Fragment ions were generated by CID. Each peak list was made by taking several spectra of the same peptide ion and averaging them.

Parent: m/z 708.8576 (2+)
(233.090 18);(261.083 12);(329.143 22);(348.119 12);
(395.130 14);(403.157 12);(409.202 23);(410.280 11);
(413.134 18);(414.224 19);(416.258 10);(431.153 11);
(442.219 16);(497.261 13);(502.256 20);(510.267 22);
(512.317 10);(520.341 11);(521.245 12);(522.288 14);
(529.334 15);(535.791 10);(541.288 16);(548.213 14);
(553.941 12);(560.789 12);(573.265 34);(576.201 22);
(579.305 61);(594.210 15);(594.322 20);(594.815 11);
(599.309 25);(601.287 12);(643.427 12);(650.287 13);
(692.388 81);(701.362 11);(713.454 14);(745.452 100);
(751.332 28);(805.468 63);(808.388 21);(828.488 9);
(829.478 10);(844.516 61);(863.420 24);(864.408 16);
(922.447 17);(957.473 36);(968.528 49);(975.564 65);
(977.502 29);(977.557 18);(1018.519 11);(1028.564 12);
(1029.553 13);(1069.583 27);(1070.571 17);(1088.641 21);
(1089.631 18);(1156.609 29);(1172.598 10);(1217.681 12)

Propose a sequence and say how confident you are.
EMSTYIIGLFDK (secure, 99%)

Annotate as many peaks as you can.
409.202 y3, 522.288 y4, 579.305 y5, 692.388 y6, 805.468 y7, 968.528 y8, 1069.583 y9, 1156.609 y10, 261.083 b2, 348.119 b3, 431.153 b4-H2O, 594.210 b5-H2O, 233.090 a2, 1070.571 y9 iso1

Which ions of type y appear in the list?
y3, y4, y5, y6, y7, y8, y9 and y10.

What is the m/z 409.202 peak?
mz=409.202; ion=y3; description=the last 3 residues (FDK), charge 1+